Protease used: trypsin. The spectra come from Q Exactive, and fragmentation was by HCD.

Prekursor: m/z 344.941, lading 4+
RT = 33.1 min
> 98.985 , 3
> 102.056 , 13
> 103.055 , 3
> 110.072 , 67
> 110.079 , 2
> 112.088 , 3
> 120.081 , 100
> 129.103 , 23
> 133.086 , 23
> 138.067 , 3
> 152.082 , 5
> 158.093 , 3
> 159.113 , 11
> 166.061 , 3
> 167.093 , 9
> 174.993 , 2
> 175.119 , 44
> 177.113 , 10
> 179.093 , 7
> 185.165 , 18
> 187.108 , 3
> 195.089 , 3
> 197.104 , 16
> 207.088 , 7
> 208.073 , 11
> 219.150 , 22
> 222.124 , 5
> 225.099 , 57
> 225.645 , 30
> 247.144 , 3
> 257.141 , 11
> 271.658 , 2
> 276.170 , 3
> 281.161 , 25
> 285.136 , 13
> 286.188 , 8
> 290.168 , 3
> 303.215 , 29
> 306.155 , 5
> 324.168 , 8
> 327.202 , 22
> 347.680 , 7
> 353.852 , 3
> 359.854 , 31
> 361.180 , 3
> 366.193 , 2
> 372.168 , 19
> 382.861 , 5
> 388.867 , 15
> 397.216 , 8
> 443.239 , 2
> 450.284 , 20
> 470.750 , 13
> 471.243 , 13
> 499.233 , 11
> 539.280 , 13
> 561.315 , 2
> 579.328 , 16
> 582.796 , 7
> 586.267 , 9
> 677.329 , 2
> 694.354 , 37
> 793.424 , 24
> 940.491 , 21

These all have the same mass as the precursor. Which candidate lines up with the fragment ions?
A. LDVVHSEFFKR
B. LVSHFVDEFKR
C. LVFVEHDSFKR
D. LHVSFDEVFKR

Answer: B (LVSHFVDEFKR). b and y ions matched: 4 for A, 16 for B, 6 for C and 8 for D.

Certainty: firm, 99%
Interpreted peaks: 102.056 imm. E, 110.072 imm. H, 112.088 imm. R-NH3, 120.081 imm. F, 158.093 y1-NH3, 159.113 int. VS-CO, 175.119 y1, 185.165 a2, 187.108 int. VS, 197.104 int. SH-CO, 207.088 int. SH-H2O, 219.150 int. FV-CO, 225.099 int. SH, 225.645 y3++, 247.144 int. FV, 257.141 int. HF-CO, 276.170 int. FK, 281.161 y4-H2O++, 285.136 int. HF, 286.188 y2-NH3, 290.168 y4++, 303.215 y2, 306.155 int. VSH-H2O, 324.168 int. VSH, 347.680 y5++, 359.854 y8+++, 372.168 int. SHF, 388.867 y9+++, 397.216 y6++, 450.284 y3, 470.750 y7++, 499.233 int. HFVD, 539.280 y8++, 561.315 y4-H2O, 579.328 y4, 582.796 y9++, 677.329 y5-NH3, 694.354 y5, 793.424 y6, 940.491 y7